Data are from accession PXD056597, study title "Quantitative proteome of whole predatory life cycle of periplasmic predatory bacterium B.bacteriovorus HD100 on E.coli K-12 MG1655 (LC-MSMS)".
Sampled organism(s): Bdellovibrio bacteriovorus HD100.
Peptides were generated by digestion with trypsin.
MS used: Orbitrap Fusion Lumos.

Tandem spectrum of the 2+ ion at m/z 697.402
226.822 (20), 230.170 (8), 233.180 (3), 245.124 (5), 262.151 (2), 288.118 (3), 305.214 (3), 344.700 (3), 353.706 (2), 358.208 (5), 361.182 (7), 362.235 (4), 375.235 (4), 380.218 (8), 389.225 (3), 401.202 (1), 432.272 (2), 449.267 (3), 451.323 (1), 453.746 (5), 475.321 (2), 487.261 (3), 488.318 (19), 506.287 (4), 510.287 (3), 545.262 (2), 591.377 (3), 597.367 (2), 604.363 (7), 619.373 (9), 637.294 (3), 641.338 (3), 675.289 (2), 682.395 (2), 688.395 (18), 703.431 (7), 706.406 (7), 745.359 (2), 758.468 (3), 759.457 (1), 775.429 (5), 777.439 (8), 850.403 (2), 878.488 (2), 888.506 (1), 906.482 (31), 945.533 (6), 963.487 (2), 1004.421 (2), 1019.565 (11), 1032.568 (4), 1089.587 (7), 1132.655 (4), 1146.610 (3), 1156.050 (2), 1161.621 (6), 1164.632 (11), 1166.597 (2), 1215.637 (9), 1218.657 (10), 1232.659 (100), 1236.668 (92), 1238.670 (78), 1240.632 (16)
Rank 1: [TMTpro]-GSGISAEILSR - confident, 99%
Molecular formula: C53[13C]7H105N15[15N]2O20 | Share of listed intensity explained: 27% | Organism: Bdellovibrio bacteriovorus | Residues the ladder does not order: S10-R11
Peak annotations: 245.124: y2-NH3, 262.151: y2, 288.118: internal SAE, 305.214: tag ion, 344.700: y6^2, 358.208: y3-NH3, 362.235: b1, 375.235: y3, 401.202: internal ISAE, 449.267: b2, 488.318: y4, 506.287: b3, 591.377: a4, 619.373: b4, 688.395: y6, 706.406: b5, 775.429: y7, 777.439: b6, 878.488: a7, 888.506: y8, 906.482: b7, 945.533: y9, 1019.565: b8, 1032.568: y10, 1132.655: b9
Probably co-isolated: [TMTpro]-QLNVFEGER, charge 2, m/z 698.38; its peaks: 361.182: y3, 637.294: y5, 850.403: y7, 963.487: y8